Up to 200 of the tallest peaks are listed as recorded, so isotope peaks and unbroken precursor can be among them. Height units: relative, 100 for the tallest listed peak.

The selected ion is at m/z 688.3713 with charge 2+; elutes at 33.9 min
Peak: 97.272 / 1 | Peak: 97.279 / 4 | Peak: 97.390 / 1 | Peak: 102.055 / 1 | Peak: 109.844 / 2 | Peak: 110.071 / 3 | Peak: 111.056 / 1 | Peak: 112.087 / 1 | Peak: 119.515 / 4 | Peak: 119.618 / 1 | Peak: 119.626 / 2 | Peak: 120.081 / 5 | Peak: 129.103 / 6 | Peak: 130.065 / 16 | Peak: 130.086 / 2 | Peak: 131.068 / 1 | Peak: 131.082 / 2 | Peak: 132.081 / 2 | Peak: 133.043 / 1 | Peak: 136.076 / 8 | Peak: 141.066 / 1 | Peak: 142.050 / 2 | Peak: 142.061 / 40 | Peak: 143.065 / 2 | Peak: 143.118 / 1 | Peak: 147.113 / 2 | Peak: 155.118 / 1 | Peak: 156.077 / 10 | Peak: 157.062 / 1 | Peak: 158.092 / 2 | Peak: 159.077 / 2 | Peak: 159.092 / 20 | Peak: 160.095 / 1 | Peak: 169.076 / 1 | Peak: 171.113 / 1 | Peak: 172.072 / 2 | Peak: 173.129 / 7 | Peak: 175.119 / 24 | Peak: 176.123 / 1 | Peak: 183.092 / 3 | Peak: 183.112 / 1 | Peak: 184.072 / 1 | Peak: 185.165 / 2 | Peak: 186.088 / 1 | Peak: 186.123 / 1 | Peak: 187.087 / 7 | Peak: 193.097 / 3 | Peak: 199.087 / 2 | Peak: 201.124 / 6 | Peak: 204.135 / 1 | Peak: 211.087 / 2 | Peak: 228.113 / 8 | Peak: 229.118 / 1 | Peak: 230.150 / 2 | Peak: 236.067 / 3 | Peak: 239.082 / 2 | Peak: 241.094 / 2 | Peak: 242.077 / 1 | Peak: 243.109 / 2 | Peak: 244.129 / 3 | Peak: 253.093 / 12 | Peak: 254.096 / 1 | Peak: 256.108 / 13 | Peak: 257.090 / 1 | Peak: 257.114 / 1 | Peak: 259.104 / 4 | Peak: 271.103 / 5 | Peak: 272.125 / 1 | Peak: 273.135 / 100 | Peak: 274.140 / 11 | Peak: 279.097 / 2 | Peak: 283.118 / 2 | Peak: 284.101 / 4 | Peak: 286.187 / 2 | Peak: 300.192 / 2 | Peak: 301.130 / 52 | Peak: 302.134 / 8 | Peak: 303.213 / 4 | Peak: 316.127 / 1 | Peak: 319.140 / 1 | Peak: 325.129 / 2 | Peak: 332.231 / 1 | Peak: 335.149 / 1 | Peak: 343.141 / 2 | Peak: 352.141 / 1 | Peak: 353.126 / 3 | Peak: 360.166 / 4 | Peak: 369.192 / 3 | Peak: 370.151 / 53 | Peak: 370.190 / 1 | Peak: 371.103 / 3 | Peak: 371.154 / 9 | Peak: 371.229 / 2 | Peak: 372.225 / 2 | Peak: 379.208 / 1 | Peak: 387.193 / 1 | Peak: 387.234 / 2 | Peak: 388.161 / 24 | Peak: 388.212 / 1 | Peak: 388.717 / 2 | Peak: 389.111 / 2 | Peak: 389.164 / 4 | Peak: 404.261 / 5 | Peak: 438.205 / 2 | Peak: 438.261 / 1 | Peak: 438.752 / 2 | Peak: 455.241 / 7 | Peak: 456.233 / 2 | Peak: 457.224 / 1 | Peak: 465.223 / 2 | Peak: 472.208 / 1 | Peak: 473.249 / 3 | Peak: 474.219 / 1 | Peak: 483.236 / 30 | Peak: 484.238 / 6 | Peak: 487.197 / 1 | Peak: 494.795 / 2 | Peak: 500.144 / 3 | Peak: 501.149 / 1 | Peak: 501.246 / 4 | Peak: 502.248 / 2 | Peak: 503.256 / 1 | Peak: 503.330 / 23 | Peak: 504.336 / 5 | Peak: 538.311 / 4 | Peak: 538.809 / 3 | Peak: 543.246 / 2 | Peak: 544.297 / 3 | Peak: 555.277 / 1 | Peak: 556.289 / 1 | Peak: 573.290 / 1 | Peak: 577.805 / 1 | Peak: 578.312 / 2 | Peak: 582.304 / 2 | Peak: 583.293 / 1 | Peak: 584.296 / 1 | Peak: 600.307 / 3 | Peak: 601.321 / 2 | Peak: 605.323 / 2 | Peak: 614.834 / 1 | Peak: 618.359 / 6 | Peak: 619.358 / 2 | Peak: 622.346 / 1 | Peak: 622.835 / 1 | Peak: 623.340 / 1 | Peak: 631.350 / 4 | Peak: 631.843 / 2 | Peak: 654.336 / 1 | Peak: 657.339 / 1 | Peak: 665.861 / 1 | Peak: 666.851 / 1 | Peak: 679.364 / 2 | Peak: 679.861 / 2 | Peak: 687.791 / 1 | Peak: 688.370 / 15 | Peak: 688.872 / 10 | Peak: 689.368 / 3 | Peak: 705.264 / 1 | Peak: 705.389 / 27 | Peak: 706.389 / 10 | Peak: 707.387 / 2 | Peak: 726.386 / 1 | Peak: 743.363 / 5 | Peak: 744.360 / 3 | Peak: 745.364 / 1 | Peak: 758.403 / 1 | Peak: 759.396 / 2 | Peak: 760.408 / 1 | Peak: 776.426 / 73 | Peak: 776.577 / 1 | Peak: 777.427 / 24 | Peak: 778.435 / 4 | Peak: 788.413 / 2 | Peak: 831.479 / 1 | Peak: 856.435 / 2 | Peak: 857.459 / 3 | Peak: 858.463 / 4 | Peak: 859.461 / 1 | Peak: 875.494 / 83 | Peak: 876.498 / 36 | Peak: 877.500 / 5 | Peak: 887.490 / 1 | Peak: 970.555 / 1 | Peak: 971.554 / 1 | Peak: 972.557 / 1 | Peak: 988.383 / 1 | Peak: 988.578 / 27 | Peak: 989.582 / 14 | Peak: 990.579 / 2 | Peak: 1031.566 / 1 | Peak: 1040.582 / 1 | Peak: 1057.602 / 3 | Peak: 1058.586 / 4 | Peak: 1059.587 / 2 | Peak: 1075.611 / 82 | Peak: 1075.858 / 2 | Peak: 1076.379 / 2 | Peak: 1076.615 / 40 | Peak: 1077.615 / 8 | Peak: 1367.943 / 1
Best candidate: (+57.02)-GWSIVASDVTKR
ID confidence: 60%
Observed mass: 1374.728 Da
Matched peaks: 112.087 imm(R-NH3) | 131.082 int. AS-CO | 141.066 int. AS-H2O | 143.118 int. VA-CO | 158.092 y1-NH3 | 159.077 int. AS | 159.092 imm(W) | 160.095 imm(W) iso1 | 171.113 int. VA | 173.129 int. SI-CO | 175.119 y1 | 176.123 y1 iso1 | 183.112 int. SI-H2O | 201.124 int. SI | 230.150 int. TK | 273.135 a2 | 274.140 a2 iso1 | 283.118 b2-H2O | 286.187 y2-NH3 | 300.192 int. SIV | 301.130 b2 | 302.134 int. SDV | 303.213 y2 | 360.166 a3 | 370.151 b3-H2O | 371.154 b3-H2O iso1 | 371.229 int. SIVA | 387.234 y3-NH3 | 388.161 b3 | 388.717 y7²⁺ | 404.261 y3 | 473.249 a4 | 483.236 b4-H2O | 484.238 b4-H2O iso1 | 494.795 y9²⁺ | 501.246 b4 | 502.248 b4 iso1 | 503.330 y4 | 504.336 y4 iso1 | 538.311 y10²⁺ | 538.809 y10²⁺ iso1 | 582.304 b5-H2O | 601.321 b11²⁺ | 618.359 y5 | 619.358 y5 iso1 | 622.346 y11-H2O²⁺ | 622.835 y11-NH3²⁺ | 623.340 y11-NH3²⁺ iso1 | 631.350 y11²⁺ | 679.364 parent-H2O²⁺ | 679.861 parent-NH3²⁺ | 688.370 parent²⁺ | 688.872 parent²⁺ iso1 | 689.368 parent²⁺ iso2 | 705.389 y6 | 706.389 y6 iso1 | 707.387 y6 iso2 | 759.396 y7-NH3 | 776.426 y7 | 777.427 y7 iso1 | 778.435 y7 iso2 | 858.463 y8-NH3 | 859.461 y8-NH3 iso1 | 875.494 y8 | 876.498 y8 iso1 | 877.500 y8 iso2 | 971.554 y9-NH3 | 972.557 y9-NH3 iso1 | 988.578 y9 | 989.582 y9 iso1 | 990.579 y9 iso2 | 1057.602 y10-H2O | 1058.586 y10-NH3 | 1059.587 y10-NH3 iso1 | 1075.611 y10 | 1076.615 y10 iso1 | 1077.615 y10 iso2

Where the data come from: The sample is from Sus scrofa domesticus. Porcine hearts decellularized and processed to ECM hydrogel; bottom-up proteomics digestion; LC-MS/MS on Q Exactive HF. Conditions of this sample: material: decellularized heart extracellular matrix hydrogel. Protein cleavage by trypsin. The peptide ions were fragmented by HCD; the mass spectrometer was Q Exactive HF.